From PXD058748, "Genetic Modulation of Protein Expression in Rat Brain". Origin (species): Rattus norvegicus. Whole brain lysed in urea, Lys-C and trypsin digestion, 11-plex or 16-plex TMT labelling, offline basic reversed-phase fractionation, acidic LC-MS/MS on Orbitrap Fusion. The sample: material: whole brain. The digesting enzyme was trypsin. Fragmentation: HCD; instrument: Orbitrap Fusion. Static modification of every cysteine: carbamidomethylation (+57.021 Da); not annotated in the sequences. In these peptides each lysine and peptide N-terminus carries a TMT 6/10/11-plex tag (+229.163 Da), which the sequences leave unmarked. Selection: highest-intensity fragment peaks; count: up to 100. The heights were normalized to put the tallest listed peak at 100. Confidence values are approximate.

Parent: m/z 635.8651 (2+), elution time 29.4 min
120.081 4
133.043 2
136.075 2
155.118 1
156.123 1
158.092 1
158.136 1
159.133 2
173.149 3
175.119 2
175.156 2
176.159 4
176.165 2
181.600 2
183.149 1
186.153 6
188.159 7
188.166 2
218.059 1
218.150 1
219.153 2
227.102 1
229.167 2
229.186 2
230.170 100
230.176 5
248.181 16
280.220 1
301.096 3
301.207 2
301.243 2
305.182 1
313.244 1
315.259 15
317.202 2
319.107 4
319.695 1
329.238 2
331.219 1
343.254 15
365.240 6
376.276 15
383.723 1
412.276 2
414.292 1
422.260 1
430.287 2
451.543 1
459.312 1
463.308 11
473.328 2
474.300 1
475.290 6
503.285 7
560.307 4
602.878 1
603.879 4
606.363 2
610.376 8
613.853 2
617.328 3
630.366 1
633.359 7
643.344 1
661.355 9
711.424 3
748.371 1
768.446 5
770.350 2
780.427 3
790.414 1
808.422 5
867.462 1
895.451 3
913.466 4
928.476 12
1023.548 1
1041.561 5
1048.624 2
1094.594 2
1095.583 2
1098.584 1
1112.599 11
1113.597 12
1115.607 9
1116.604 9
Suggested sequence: LCGTFSK (confident)
Modifications: only the fixed ones
Bonds covered: 6 of 6
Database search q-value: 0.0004
Protein: Serine/threonine-protein kinase SMG1 (Smg1, A0A8I6GK52)
Protein positions: 3033-3039
Interpreted peaks:
y1 376.276
y2 463.308
y3 610.376
y4 711.424
y5 768.446
y6 928.476
b1 343.254
b2 503.285
b3 560.307
b4 661.355
b5 808.422
b6 895.451
b4-H2O 643.344
b5-H2O 790.414
a1 315.259
a2 475.290
a4 633.359
a5 780.427
a6 867.462
internal CGT-H2O 301.096
internal CGT 319.107
Imm-F 120.081
Imm-C(cam) 133.043
whole tag 230.170